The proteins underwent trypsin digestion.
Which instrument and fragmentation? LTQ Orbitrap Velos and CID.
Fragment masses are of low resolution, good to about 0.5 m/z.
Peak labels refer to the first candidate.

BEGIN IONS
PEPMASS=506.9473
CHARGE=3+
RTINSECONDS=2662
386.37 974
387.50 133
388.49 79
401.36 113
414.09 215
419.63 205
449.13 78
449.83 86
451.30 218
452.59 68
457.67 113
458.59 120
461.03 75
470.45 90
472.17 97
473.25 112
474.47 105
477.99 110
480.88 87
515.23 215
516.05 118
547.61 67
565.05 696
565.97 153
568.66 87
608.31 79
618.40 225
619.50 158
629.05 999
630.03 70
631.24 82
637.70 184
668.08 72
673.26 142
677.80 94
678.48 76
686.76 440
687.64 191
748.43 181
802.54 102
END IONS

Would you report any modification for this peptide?
None.

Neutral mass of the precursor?
Computed: 1517.820 Da. Method: (m/z − 1.00728) × 3.

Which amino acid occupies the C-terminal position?
Lysine (K).

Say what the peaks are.
386.37 is y8^2, 515.23 is y10^2 +EE, 565.05 is y11^2 +V, 629.05 is y12^2 +K, 748.43 is b6, 637.70 is b12^2, 686.76 is y13^2 or b13^2

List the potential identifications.
* FDKVEEVRAAAGVK | 99%

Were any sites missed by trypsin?
The missed-cleavage count is 2, with no cut after K3 and R8.